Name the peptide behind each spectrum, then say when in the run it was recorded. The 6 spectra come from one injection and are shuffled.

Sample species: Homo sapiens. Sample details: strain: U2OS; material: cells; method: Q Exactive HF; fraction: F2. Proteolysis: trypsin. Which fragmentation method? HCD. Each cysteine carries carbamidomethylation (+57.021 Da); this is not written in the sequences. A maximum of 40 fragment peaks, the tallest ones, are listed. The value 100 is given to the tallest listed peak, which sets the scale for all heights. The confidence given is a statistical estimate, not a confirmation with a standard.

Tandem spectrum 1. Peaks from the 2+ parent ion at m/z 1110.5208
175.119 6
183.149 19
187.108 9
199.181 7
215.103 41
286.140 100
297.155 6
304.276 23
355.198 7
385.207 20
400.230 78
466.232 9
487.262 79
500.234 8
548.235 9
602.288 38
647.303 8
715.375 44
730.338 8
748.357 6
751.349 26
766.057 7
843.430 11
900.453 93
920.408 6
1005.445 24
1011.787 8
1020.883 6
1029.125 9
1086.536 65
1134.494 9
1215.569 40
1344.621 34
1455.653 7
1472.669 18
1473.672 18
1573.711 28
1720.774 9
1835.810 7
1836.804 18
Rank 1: DVAVDFTQEEWGQLDSPQR (confidence 99%)
Ions assigned: 175.119: y1, 400.230: y3, 487.262: y4, 602.288: y5, 715.375: y6, 843.430: y7, 900.453: y8, 1086.536: y9, 1215.569: y10, 1344.621: y11, 1472.669: y12, 1573.711: y13, 1720.774: y14, 1835.810: y15, 215.103: b2, 286.140: b3, 385.207: b4, 500.234: b5, 647.303: b6, 748.357: b7, 1005.445: b9, 1134.494: b10, 1455.653: y12-NH3, 730.338: b7-H2O, 187.108: a2, 1473.672: y12 iso1
tR = 61.4 min

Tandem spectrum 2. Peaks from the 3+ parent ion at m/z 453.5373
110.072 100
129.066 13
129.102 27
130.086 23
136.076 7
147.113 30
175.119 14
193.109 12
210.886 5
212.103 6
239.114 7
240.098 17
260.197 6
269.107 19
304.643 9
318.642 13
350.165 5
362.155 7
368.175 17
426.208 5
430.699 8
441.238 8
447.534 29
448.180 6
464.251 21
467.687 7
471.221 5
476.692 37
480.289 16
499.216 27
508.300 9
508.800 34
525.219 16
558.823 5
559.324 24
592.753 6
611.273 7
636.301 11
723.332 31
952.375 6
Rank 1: HMVMHSGDGPYK (confidence 99%)
Ions assigned: 147.113: y1, 464.251: y4, 636.301: y6, 723.332: y7, 430.699: y8²⁺, 611.273: y11²⁺, 269.107: b2, 368.175: b3, 499.216: b4, 318.642: b5²⁺, 362.155: b6²⁺, 448.180: b8²⁺, 952.375: b9, 476.692: b9²⁺, 525.219: b10²⁺, 129.102: y1-H2O, 130.086: y1-NH3, 350.165: b3-H2O, 467.687: b9-H2O²⁺, 471.221: a4, 447.534: parent-H2O³⁺, 110.072: H immonium, 136.076: Y immonium
tR = 13.3 min

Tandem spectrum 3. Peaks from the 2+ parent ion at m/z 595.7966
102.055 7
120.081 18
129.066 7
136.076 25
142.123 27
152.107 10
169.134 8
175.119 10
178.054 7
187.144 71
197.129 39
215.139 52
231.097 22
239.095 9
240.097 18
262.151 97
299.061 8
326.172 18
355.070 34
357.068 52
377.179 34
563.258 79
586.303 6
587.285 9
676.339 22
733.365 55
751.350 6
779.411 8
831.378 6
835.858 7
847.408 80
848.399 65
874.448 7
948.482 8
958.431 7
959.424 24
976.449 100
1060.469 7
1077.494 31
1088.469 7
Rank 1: LTENGLWDSR (confidence 99%)
Ions assigned: 175.119: y1, 262.151: y2, 377.179: y3, 563.258: y4, 676.339: y5, 733.365: y6, 847.408: y7, 976.449: y8, 1077.494: y9, 215.139: b2, 958.431: y8-H2O, 959.424: y8-NH3, 1060.469: y9-NH3, 197.129: b2-H2O, 326.172: b3-H2O, 187.144: a2, 587.285: parent-NH3²⁺, 231.097: int(TE), 102.055: E immonium
tR = 39.3 min

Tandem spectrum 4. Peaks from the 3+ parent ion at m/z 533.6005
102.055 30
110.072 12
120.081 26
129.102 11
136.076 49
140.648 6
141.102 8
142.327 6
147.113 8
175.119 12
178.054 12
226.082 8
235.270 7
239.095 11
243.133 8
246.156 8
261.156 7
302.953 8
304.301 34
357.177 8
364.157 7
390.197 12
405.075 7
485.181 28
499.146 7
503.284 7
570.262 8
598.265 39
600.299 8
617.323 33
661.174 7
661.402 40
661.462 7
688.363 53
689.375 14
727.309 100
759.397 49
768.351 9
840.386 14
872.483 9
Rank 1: HM(ox)EALEIAANLENK (confidence 99%)
Ions assigned: 147.113: y1, 261.156: y2, 390.197: y3, 503.284: y4, 617.323: y5, 688.363: y6, 759.397: y7, 872.483: y8, 485.181: b4, 598.265: b5, 727.309: b6, 364.157: b6²⁺, 840.386: b7, 129.102: y1-H2O, 600.299: y5-NH3, 243.133: int(LE), 357.177: int(NLE), 102.055: E immonium, 110.072: H immonium
tR = 42.1 min

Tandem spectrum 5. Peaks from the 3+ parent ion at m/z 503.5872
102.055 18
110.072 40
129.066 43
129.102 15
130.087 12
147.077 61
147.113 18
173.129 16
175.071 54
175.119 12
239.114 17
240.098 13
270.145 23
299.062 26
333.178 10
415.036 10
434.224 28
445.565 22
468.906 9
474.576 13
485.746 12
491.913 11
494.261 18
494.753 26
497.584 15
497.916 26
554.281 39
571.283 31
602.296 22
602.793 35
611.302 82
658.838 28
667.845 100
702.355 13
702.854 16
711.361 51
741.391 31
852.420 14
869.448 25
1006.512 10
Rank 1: SSLNTHQGIHTGEK (confidence 99%)
Ions assigned: 147.113: y1, 333.178: y3, 434.224: y4, 571.283: y5, 741.391: y7, 869.448: y8, 1006.512: y9, 554.281: y10²⁺, 611.302: y11²⁺, 667.845: y12²⁺, 445.565: y12³⁺, 711.361: y13²⁺, 474.576: y13³⁺, 175.071: b2, 129.102: y1-H2O, 130.087: y1-NH3, 852.420: y8-NH3, 494.753: y9-H2O²⁺, 602.296: y11-H2O²⁺, 602.793: y11-NH3²⁺, 658.838: y12-H2O²⁺, 702.355: y13-H2O²⁺, 702.854: y13-NH3²⁺, 270.145: b3-H2O, 147.077: a2, 497.584: parent-H2O³⁺, 497.916: parent-NH3³⁺, 239.114: int(TH), 102.055: E immonium, 110.072: H immonium
tR = 11.3 min

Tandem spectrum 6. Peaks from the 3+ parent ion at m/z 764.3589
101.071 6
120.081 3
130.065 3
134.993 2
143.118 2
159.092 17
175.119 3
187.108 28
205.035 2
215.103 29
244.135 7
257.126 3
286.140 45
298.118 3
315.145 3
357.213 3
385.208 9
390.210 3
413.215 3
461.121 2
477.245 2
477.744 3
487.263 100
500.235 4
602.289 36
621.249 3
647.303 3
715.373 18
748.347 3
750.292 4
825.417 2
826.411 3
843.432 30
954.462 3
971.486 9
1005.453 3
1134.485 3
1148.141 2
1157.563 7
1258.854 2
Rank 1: DVAVDFTQEEWQQLDPSQR (confidence 99%)
Ions assigned: 175.119: y1, 390.210: y3, 487.263: y4, 244.135: y4²⁺, 602.289: y5, 715.373: y6, 843.432: y7, 971.486: y8, 1157.563: y9, 215.103: b2, 286.140: b3, 385.208: b4, 500.235: b5, 647.303: b6, 748.347: b7, 1005.453: b9, 1134.485: b10, 825.417: y7-H2O, 826.411: y7-NH3, 413.215: y7-H2O²⁺, 954.462: y8-NH3, 477.245: y8-H2O²⁺, 187.108: a2, 357.213: a4, 257.126: int(QQ), 315.145: int(WQ), 101.071: Q immonium, 120.081: F immonium, 159.092: W immonium, 477.744: y8-H2O²⁺ iso1
tR = 63.8 min